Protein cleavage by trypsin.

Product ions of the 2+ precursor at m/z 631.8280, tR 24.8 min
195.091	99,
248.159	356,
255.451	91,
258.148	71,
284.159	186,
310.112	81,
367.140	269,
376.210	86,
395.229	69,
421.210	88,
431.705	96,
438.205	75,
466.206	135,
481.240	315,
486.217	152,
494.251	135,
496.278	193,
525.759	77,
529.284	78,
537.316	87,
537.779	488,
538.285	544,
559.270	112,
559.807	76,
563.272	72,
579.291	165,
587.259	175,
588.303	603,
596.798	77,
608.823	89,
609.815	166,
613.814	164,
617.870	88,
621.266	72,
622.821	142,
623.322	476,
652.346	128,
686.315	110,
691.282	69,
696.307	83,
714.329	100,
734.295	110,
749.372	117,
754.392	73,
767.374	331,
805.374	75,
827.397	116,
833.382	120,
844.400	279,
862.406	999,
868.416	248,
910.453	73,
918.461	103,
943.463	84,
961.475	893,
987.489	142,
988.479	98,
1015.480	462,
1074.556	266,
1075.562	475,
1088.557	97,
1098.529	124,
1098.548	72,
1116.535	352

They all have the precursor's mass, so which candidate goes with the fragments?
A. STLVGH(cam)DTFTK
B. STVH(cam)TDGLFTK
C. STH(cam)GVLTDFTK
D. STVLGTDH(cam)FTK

A

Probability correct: 85%
Interpreted peaks:
248.159,y2
284.159,b3-H2O
395.229,y3
431.705,y7²⁺
466.206,internal-VGH(cam)D
481.240,y8²⁺
496.278,y4
537.779,y9²⁺
538.285,y9²⁺ isotope
579.291,y10-H2O²⁺
588.303,y10²⁺
622.821,precursor-H2O²⁺
652.346,b6
749.372,b7-H2O
767.374,b7
805.374,y6
844.400,y7-H2O
862.406,y7
868.416,b8
943.463,y8-H2O
961.475,y8
987.489,a9
1015.480,b9
1074.556,y9
1098.529,b10-H2O
1116.535,b10